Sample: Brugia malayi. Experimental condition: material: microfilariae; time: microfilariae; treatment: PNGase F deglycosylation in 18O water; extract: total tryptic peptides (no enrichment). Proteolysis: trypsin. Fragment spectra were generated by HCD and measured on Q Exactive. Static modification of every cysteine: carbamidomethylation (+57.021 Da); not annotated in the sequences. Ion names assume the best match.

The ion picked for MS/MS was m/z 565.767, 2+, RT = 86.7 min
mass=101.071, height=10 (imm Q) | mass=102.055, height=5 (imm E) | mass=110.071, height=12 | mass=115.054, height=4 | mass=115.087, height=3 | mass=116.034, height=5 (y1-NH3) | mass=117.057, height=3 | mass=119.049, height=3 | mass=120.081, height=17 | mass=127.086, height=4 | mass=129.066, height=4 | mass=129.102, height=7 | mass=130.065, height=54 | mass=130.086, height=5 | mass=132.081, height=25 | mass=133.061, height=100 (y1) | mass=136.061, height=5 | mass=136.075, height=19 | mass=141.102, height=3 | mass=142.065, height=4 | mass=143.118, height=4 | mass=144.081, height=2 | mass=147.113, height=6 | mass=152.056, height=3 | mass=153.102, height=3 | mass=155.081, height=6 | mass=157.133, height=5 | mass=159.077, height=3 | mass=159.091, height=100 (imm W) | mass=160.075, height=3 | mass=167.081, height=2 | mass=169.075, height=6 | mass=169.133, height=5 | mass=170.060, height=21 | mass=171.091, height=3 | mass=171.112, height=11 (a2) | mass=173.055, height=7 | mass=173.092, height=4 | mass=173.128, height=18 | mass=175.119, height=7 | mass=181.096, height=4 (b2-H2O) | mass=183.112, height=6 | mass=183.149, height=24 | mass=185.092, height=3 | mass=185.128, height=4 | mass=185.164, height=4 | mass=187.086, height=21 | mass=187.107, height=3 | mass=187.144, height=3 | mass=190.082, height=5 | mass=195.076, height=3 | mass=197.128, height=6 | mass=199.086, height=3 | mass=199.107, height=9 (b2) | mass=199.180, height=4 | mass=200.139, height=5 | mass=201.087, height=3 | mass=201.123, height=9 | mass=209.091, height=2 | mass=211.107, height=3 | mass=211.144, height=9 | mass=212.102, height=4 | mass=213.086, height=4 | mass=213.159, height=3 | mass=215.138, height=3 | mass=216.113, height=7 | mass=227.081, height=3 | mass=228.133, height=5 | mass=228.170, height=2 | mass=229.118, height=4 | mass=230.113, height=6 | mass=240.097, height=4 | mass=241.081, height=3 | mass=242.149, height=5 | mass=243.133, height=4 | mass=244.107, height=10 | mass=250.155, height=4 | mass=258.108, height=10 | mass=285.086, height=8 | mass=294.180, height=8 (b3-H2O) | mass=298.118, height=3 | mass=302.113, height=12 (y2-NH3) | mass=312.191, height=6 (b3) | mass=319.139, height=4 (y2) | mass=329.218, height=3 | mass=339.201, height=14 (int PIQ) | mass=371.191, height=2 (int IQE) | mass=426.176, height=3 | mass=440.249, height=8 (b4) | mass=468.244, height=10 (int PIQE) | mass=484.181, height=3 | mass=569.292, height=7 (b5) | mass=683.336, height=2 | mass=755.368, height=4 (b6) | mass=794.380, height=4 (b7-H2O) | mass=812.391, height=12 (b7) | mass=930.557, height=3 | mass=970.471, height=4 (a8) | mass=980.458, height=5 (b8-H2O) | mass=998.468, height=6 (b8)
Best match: TPIQEWGWN
Confidence: confident
Lower-ranked matches: nothing close
Molecular formula: C53H71N13O15
Calculated mass: 1129.5193 Da
Explained intensity: 41%
Source protein: BMA-MEV-1 (bma-mev-1, A0A0K0JJQ0)
Location: 35-43
Organism: Brugia malayi
Observed mass: 1129.519 Da
Order taken from the database: T1-P2